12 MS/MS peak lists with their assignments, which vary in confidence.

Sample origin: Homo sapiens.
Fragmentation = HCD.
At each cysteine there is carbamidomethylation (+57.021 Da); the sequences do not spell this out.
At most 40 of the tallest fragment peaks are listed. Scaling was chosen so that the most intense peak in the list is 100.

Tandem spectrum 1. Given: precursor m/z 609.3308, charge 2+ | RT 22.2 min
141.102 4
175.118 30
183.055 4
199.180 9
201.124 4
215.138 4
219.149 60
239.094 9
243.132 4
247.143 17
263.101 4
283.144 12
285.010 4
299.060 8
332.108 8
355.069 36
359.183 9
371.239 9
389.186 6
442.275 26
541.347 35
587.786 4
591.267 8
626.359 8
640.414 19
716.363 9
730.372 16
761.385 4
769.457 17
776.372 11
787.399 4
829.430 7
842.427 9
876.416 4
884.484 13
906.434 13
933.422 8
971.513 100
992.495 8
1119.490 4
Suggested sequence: FVSDEVVAPVR
Probability: 99%
Formula: C55H88N14O17
Observed mass: 1216.647 Da
Order not fixed by the main ion series: F1-V2, P9-V10
Matched peaks:
141.102 4 ?
175.118 30 y1
183.055 4 ?
199.180 9 ?
201.124 4 ?
215.138 4 ?
219.149 60 a2
239.094 9 ?
243.132 4 ?
247.143 17 b2
263.101 4 ?
283.144 12 ?
285.010 4 ?
299.060 8 ?
332.108 8 internal-SDE
355.069 36 ?
359.183 9 ?
371.239 9 y3
389.186 6 ?
442.275 26 y4
541.347 35 y5
587.786 4 ?
591.267 8 ?
626.359 8 ?
640.414 19 y6
716.363 9 ?
730.372 16 ?
761.385 4 ?
769.457 17 y7
776.372 11 b7
787.399 4 ?
829.430 7 ?
842.427 9 ?
876.416 4 ?
884.484 13 y8
906.434 13 ?
933.422 8 ?
971.513 100 y9
992.495 8 ?
1119.490 4 ?

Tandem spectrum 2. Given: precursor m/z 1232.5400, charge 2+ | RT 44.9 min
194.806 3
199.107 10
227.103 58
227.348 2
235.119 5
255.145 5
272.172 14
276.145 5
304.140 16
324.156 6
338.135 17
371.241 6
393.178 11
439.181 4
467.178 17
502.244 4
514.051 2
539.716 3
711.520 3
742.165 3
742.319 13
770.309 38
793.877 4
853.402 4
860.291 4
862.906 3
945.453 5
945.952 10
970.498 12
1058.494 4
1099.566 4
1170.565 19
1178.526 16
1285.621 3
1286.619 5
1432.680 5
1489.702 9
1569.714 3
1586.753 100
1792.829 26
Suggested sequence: QEPEPCHPGFDAESYTFTVPR
Probability: 90%
Formula: C109H154N28O36S
Observed mass: 2463.065 Da
Order not fixed by the main ion series: Q1-H7, D11-E13, S14-T18, P20-R21
Matched peaks:
194.806 3 ?
199.107 10 internal-EP-28
227.103 58 internal-EP
227.348 2 ?
235.119 5 internal-HP
255.145 5 y2-17
272.172 14 y2
276.145 5 ?
304.140 16 ?
324.156 6 internal-PEP
338.135 17 b3-17
371.241 6 y3
393.178 11 ?
439.181 4 ?
467.178 17 b4-17
502.244 4 ?
514.051 2 ?
539.716 3 ?
711.520 3 ?
742.165 3 ?
742.319 13 ?
770.309 38 ?
793.877 4 y14^2+
853.402 4 y15-18^2+
860.291 4 ?
862.906 3 ?
945.453 5 ?
945.952 10 ?
970.498 12 y8
1058.494 4 ?
1099.566 4 ?
1170.565 19 ?
1178.526 16 ?
1285.621 3 y11
1286.619 5 ?
1432.680 5 y12
1489.702 9 y13
1569.714 3 y14-17
1586.753 100 y14
1792.829 26 ?

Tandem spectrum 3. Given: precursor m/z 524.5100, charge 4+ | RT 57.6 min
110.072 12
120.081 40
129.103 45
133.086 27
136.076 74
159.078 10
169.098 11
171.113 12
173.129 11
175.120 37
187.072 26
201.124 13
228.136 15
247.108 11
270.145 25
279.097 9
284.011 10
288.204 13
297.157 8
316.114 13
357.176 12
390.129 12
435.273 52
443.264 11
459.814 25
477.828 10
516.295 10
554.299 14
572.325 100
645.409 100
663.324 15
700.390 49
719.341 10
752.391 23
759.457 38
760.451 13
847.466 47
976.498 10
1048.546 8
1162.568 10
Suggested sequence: KGTVGEPTYDAEFQHFLR
Probability: 90%
Formula: C95H139N25O29
Observed mass: 2094.011 Da
Order not fixed by the main ion series: K1-G5, E6-T8, D10-A11, Q14-H15
Matched peaks:
110.072 12 imm. H
120.081 40 imm. F
129.103 45 ?
133.086 27 ?
136.076 74 imm. Y
159.078 10 internal-GT
169.098 11 b2-17
171.113 12 ?
173.129 11 internal-TV-28
175.120 37 y1
187.072 26 internal-GE
201.124 13 internal-TV
228.136 15 ?
247.108 11 ?
270.145 25 b3-17
279.097 9 internal-YD
284.011 10 ?
288.204 13 y2
297.157 8 ?
316.114 13 internal-DAE
357.176 12 ?
390.129 12 ?
435.273 52 y3
443.264 11 b5
459.814 25 ?
477.828 10 ?
516.295 10 ?
554.299 14 b6-18
572.325 100 ?
645.409 100 ?
663.324 15 y10^2+
700.390 49 y5
719.341 10 ?
752.391 23 b8-18
759.457 38 ?
760.451 13 ?
847.466 47 y6
976.498 10 y7
1048.546 8 ?
1162.568 10 y9

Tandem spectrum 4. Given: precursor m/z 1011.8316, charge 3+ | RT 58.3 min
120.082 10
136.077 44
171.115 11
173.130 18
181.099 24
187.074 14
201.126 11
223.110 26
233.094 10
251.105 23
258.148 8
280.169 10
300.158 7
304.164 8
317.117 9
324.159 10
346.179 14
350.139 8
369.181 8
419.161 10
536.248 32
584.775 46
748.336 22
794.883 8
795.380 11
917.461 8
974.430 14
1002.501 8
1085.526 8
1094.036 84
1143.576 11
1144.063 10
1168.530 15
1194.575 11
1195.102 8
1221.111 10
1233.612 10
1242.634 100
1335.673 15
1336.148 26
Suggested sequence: YSIGEPTVPSTLAEEFTYNPFMRVRE
Probability: 90%
Formula: C137H205N33O43S
Observed mass: 3032.473 Da
Order not fixed by the main ion series: Y1-S2, G4-E5, P6-T7, P9-E14, E15-M22, R23-V24, R25-E26
Matched peaks:
120.082 10 imm. F
136.077 44 imm. Y
171.115 11 internal-IG
173.130 18 internal-SI-28
181.099 24 ?
187.074 14 internal-GE
201.126 11 internal-SI
223.110 26 a2
233.094 10 b2-18
251.105 23 b2
258.148 8 internal-SIG
280.169 10 y4^2+
300.158 7 internal-IGE
304.164 8 y2
317.117 9 ?
324.159 10 ?
346.179 14 b3-18
350.139 8 ?
369.181 8 ?
419.161 10 ?
536.248 32 ?
584.775 46 ?
748.336 22 ?
794.883 8 y12^2+
795.380 11 y12^2+ isotope
917.461 8 y7-17
974.430 14 ?
1002.501 8 ?
1085.526 8 y18-17^2+
1094.036 84 y18^2+
1143.576 11 y19^2+
1144.063 10 ?
1168.530 15 ?
1194.575 11 y9-17
1195.102 8 ?
1221.111 10 ?
1233.612 10 y21-18^2+
1242.634 100 y21^2+
1335.673 15 y23^2+
1336.148 26 ?

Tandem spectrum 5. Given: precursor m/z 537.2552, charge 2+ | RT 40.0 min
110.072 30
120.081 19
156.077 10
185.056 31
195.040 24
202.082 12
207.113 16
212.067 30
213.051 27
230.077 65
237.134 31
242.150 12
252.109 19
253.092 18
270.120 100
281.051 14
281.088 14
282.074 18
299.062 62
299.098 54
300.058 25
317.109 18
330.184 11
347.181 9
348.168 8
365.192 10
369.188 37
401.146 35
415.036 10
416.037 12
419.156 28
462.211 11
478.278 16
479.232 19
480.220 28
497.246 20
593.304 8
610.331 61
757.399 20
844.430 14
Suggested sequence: DNSFLQVHN
Probability: 99%
Formula: C46H68N14O16
Observed mass: 1072.496 Da
Order not fixed by the main ion series: D1-N2, H8-N9
Matched peaks:
110.072 30 imm. H
120.081 19 imm. F
156.077 10 ?
185.056 31 ?
195.040 24 ?
202.082 12 a2
207.113 16 ?
212.067 30 b2-18
213.051 27 b2-17
230.077 65 b2
237.134 31 internal-VH
242.150 12 internal-LQ
252.109 19 y2-18
253.092 18 y2-17
270.120 100 y2
281.051 14 ?
281.088 14 ?
282.074 18 ?
299.062 62 ?
299.098 54 b3-18
300.058 25 ?
317.109 18 b3
330.184 11 ?
347.181 9 ?
348.168 8 ?
365.192 10 internal-QVH
369.188 37 y3
401.146 35 ?
415.036 10 ?
416.037 12 ?
419.156 28 ?
462.211 11 ?
478.278 16 internal-LQVH
479.232 19 ?
480.220 28 y4-17
497.246 20 y4
593.304 8 y5-17
610.331 61 y5
757.399 20 y6
844.430 14 y7

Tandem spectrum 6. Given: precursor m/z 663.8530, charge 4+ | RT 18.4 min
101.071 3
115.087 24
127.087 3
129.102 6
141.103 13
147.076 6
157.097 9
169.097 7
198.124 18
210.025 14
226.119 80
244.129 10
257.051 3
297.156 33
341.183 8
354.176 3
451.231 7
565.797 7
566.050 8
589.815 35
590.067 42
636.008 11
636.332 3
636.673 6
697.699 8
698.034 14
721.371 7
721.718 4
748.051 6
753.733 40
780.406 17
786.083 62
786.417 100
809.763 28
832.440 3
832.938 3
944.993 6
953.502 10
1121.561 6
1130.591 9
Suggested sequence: PQAPPAGQPQGPPRPPQGGRPSRPPQ
Probability: 90%
Formula: C115H182N40O33
Observed mass: 2651.383 Da
Order not fixed by the main ion series: P1-Q2, P5-A6, G7-Q8, P9-R23
Matched peaks:
101.071 3 imm. Q
115.087 24 ?
127.087 3 ?
129.102 6 ?
141.103 13 internal-AP-28
147.076 6 y1
157.097 9 ?
169.097 7 internal-AP
198.124 18 a2
210.025 14 ?
226.119 80 b2
244.129 10 y2
257.051 3 ?
297.156 33 b3
341.183 8 y3
354.176 3 internal-QPQ
451.231 7 internal-PPAGQ
565.797 7 ?
566.050 8 ?
589.815 35 y23^4+
590.067 42 y23^4+ isotope
636.008 11 y18^3+
636.332 3 ?
636.673 6 ?
697.699 8 y20^3+
698.034 14 y20^3+ isotope
721.371 7 ?
721.718 4 ?
748.051 6 ?
753.733 40 y22^3+
780.406 17 ?
786.083 62 y23^3+
786.417 100 y23^3+ isotope
809.763 28 y24^3+
832.440 3 y16-17^2+
832.938 3 y16-17^2+ isotope
944.993 6 y18-17^2+
953.502 10 y18^2+
1121.561 6 ?
1130.591 9 ?

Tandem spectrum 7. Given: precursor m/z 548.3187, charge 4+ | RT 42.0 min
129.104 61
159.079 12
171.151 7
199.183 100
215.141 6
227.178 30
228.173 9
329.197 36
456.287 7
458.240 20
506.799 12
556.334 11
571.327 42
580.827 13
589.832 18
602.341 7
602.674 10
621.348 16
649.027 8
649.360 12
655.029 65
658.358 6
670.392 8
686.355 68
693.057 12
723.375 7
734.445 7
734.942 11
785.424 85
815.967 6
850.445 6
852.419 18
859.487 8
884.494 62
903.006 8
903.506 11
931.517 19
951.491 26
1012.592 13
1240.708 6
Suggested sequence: LLTGSSYKVEVKIKPSTLQV
Probability: 45%
Lower-ranked matches: VPQAQPTKPALKSEEKTPIK (confidence 15%)
Observed mass: 2189.246 Da
Matched peaks for the leading candidate:
129.104 61 ?
159.079 12 ?
171.151 7 ?
199.183 100 a2
215.141 6 ?
227.178 30 b2
228.173 9 ?
329.197 36 ?
456.287 7 ?
458.240 20 ?
506.799 12 ?
556.334 11 ?
571.327 42 ?
580.827 13 ?
589.832 18 ?
602.341 7 ?
602.674 10 y16^3+
621.348 16 ?
649.027 8 ?
649.360 12 ?
655.029 65 ?
658.358 6 ?
670.392 8 ?
686.355 68 ?
693.057 12 y19^3+
723.375 7 ?
734.445 7 ?
734.942 11 ?
785.424 85 ?
815.967 6 ?
850.445 6 ?
852.419 18 ?
859.487 8 ?
884.494 62 ?
903.006 8 ?
903.506 11 y16^2+
931.517 19 b9-18
951.491 26 ?
1012.592 13 ?
1240.708 6 ?

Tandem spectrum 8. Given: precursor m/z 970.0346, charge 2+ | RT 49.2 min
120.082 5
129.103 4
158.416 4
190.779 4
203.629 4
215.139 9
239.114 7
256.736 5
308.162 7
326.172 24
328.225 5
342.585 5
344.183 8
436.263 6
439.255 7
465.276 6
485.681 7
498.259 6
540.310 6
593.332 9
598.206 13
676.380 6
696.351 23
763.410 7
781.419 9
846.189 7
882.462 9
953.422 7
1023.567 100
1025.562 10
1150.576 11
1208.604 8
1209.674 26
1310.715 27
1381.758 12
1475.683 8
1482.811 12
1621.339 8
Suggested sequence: ELTLTATSVPSFINHPLV
Probability: 90%
Formula: C89H143N21O27
Observed mass: 1938.055 Da
Order not fixed by the main ion series: E1-T3, S8-V9, P10-H15, P16-V18
Matched peaks:
120.082 5 imm. F
129.103 4 ?
158.416 4 ?
190.779 4 ?
203.629 4 ?
215.139 9 a2
239.114 7 ?
256.736 5 ?
308.162 7 ?
326.172 24 b3-18
328.225 5 y3
342.585 5 ?
344.183 8 b3
436.263 6 ?
439.255 7 b4-18
465.276 6 ?
485.681 7 ?
498.259 6 ?
540.310 6 b5-18
593.332 9 ?
598.206 13 ?
676.380 6 ?
696.351 23 internal-PSFINH
763.410 7 ?
781.419 9 ?
846.189 7 ?
882.462 9 ?
953.422 7 ?
1023.567 100 y9
1025.562 10 ?
1150.576 11 ?
1208.604 8 ?
1209.674 26 y11
1310.715 27 y12
1381.758 12 y13
1475.683 8 ?
1482.811 12 y14
1621.339 8 ?

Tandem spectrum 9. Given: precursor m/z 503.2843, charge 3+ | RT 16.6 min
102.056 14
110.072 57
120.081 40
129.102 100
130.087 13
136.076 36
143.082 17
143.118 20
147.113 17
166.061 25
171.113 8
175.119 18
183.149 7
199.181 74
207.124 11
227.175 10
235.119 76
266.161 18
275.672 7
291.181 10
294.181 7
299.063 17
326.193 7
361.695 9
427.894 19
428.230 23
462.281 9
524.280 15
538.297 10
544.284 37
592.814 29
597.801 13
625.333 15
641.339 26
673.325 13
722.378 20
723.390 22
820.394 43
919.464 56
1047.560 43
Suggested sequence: LLPHKVFEGNRPT
Probability: 99%
Formula: C69H110N20O18
Observed mass: 1506.831 Da
Order not fixed by the main ion series: G9-T13
Matched peaks:
102.056 14 y1-18
110.072 57 imm. H
120.081 40 imm. F
129.102 100 ?
130.087 13 ?
136.076 36 ?
143.082 17 ?
143.118 20 ?
147.113 17 ?
166.061 25 ?
171.113 8 ?
175.119 18 ?
183.149 7 ?
199.181 74 a2
207.124 11 internal-PH-28
227.175 10 b2
235.119 76 internal-PH
266.161 18 internal-HK
275.672 7 ?
291.181 10 ?
294.181 7 ?
299.063 17 ?
326.193 7 ?
361.695 9 ?
427.894 19 y11^3+
428.230 23 y11^3+ isotope
462.281 9 internal-PHKV
524.280 15 y9^2+
538.297 10 ?
544.284 37 y5
592.814 29 y10^2+
597.801 13 ?
625.333 15 ?
641.339 26 y11^2+
673.325 13 y6
722.378 20 ?
723.390 22 ?
820.394 43 y7
919.464 56 y8
1047.560 43 y9

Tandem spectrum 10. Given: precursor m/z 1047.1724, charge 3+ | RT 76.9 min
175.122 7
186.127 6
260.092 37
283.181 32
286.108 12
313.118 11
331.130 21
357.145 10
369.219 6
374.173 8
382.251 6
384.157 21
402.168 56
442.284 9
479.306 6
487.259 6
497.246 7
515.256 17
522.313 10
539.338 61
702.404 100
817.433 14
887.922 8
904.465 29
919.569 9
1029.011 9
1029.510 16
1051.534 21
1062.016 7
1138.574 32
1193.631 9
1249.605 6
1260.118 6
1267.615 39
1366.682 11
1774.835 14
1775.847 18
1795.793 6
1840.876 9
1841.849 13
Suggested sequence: KSGDAAIVDM[Oxidation]VPGKPMCVESFSDYPPLGR
Probability: 60%
Lower-ranked matches: KSGDAAIVDMVPGKPM[Oxidation]CVESFSDYPPLGR (confidence 25%)
Observed mass: 3138.495 Da
Matched peaks for the leading candidate:
175.122 7 y1
186.127 6 internal-GK
260.092 37 internal-SGD
283.181 32 internal-PGK
286.108 12 ?
313.118 11 ?
331.130 21 internal-SGDA
357.145 10 ?
369.219 6 ?
374.173 8 ?
382.251 6 internal-VPGK
384.157 21 ?
402.168 56 ?
442.284 9 y4
479.306 6 ?
487.259 6 ?
497.246 7 ?
515.256 17 ?
522.313 10 y5-17
539.338 61 y5
702.404 100 y6
817.433 14 y7
887.922 8 ?
904.465 29 y8
919.569 9 ?
1029.011 9 ?
1029.510 16 ?
1051.534 21 y9
1062.016 7 ?
1138.574 32 y10
1193.631 9 b13-64
1249.605 6 y11-18
1260.118 6 ?
1267.615 39 y11
1366.682 11 y12
1774.835 14 ?
1775.847 18 ?
1795.793 6 ?
1840.876 9 ?
1841.849 13 ?

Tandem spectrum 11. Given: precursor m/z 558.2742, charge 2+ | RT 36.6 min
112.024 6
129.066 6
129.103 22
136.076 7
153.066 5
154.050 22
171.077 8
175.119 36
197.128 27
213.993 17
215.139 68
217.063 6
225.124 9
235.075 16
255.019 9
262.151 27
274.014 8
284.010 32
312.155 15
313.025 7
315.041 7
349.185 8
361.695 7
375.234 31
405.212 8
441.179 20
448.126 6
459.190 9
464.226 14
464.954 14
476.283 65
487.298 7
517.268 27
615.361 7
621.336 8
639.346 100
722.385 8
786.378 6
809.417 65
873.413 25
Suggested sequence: EISM[Oxidation]YTLSR
Probability: 90%
Lower-ranked matches: ELSM[Oxidation]YTLSR (confidence 5%)
Formula: C47H78N12O17S
Observed mass: 1114.534 Da
Order not fixed by the main ion series: E1-I2
Matched peaks for the leading candidate:
112.024 6 ?
129.066 6 ?
129.103 22 ?
136.076 7 imm. Y
153.066 5 ?
154.050 22 ?
171.077 8 ?
175.119 36 y1
197.128 27 ?
213.993 17 ?
215.139 68 a2
217.063 6 internal-SM[Oxidation]-18
225.124 9 b2-18
235.075 16 internal-SM[Oxidation]
255.019 9 ?
262.151 27 y2
274.014 8 ?
284.010 32 ?
312.155 15 b3-18
313.025 7 ?
315.041 7 ?
349.185 8 ?
361.695 7 ?
375.234 31 y3
405.212 8 ?
441.179 20 ?
448.126 6 ?
459.190 9 b4-18
464.226 14 ?
464.954 14 ?
476.283 65 y4
487.298 7 ?
517.268 27 ?
615.361 7 ?
621.336 8 y5-18
639.346 100 y5
722.385 8 y6-64
786.378 6 y6
809.417 65 y7-64
873.413 25 y7

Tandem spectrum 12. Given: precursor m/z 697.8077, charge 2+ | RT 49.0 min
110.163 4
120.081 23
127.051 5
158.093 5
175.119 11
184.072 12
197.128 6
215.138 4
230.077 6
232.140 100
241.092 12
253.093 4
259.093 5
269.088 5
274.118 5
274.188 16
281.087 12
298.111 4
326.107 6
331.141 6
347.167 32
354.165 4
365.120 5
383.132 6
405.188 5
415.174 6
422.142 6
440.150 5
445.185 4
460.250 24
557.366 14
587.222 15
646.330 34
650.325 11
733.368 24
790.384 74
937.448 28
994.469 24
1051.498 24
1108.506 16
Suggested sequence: GDGGGGGFGSWLDGR
Probability: 99%
Formula: C59H83N19O21
Observed mass: 1393.601 Da
Order not fixed by the main ion series: G1-G3
Matched peaks:
110.163 4 ?
120.081 23 imm. F
127.051 5 ?
158.093 5 y1-17
175.119 11 y1
184.072 12 ?
197.128 6 ?
215.138 4 ?
230.077 6 b3
232.140 100 y2
241.092 12 ?
253.093 4 ?
259.093 5 ?
269.088 5 b4-18
274.118 5 internal-SW
274.188 16 ?
281.087 12 ?
298.111 4 ?
326.107 6 b5-18
331.141 6 internal-GSW
347.167 32 y3
354.165 4 ?
365.120 5 ?
383.132 6 b6-18
405.188 5 ?
415.174 6 ?
422.142 6 ?
440.150 5 b7-18
445.185 4 ?
460.250 24 y4
557.366 14 ?
587.222 15 b8-18
646.330 34 y5
650.325 11 ?
733.368 24 y6
790.384 74 y7
937.448 28 y8
994.469 24 y9
1051.498 24 y10
1108.506 16 y11